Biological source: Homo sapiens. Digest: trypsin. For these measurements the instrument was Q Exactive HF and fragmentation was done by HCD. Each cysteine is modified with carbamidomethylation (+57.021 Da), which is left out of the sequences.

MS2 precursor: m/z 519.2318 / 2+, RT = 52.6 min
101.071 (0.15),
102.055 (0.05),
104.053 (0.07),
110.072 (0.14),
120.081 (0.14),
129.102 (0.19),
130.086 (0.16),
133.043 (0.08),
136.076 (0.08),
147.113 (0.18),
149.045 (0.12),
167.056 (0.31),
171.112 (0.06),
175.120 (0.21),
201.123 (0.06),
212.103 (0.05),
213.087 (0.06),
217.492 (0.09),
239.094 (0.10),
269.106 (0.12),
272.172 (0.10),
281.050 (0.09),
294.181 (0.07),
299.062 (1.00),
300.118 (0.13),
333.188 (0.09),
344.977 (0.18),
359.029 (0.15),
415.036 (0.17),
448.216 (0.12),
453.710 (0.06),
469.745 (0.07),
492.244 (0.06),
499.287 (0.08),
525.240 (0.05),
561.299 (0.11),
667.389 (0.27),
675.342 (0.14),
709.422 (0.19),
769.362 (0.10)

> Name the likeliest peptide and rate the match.
1. MHSDCIFK [almost certain, 98%]

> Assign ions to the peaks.
mz,ion
147.11,y_1
294.18,y_2
769.36,y_6
453.71,y_7 2+
269.11,b_2
129.10,y_1-H2O
130.09,y_1-NH3
104.05,imm M
110.07,imm H
120.08,imm F
133.04,imm C(cam)

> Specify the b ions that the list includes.
b2.

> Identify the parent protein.
Pituitary adenylate cyclase-activating polypeptide type I receptor (ADCYAP1R1, P41586), residues 21 to 28.